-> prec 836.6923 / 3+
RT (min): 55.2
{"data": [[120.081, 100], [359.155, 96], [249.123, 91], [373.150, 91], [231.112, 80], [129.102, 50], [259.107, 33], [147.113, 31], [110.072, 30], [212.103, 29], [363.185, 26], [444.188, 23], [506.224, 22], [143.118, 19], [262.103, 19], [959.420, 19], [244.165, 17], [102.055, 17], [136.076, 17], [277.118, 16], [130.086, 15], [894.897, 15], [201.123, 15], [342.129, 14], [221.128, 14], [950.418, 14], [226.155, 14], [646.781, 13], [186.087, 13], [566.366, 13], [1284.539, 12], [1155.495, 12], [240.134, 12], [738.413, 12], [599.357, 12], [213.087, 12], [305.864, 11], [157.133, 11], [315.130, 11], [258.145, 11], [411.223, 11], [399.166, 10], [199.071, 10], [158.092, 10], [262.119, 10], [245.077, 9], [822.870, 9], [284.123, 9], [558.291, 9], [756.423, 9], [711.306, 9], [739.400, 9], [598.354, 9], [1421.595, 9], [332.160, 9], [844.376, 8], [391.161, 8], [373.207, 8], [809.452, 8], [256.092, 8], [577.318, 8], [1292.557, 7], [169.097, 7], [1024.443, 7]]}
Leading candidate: EFNAETFTFHADIC[+305.0682]TLSEK [35%]
Precursor neutral mass: 2507.055 Da
Fragment annotation:
a1	102.055
Imm-H	110.072
Imm-F	120.081
y1-H2O	129.102
y1-NH3	130.086
y1	147.113
int. NA-CO	158.092
int. NA	186.087
int. LS	201.123
a2	249.123
y2-H2O	258.145
b2-H2O	259.107
int. FN	262.119
b2	277.118
int. NAE	315.130
y3	363.185
b3-H2O	373.150
b3	391.161
b4-H2O	444.188
y5	577.318
y10(2+)	711.306
y14-H2O(2+)	950.418
y14(2+)	959.420
y9	1284.539
y10	1421.595

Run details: Source species: Homo sapiens. The enzyme used for digestion was trypsin. Instrument for these spectra: Q Exactive HF.